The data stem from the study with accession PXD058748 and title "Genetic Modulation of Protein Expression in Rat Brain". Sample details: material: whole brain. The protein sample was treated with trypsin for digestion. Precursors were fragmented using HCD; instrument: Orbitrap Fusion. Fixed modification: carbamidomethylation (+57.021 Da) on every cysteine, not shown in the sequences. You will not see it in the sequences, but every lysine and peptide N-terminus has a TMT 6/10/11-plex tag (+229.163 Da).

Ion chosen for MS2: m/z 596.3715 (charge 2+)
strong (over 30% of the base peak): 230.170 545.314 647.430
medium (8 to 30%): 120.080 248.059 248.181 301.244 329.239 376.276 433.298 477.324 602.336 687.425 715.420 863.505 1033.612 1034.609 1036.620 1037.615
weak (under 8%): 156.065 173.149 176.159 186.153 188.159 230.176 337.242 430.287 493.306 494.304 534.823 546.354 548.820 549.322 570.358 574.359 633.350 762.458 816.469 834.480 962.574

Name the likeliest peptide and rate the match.
VTDGITK (prob. 0.99)

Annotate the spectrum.
ion	m/z
intact tag	230.17
y4	647.43
b3	545.31
y1	376.28
a1	301.24
y2	477.32
b1	329.24
y6	863.51
b4	602.34
a5	687.43
b5	715.42
b2	430.29
y5	762.46
b6	816.47

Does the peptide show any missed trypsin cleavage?
There are none.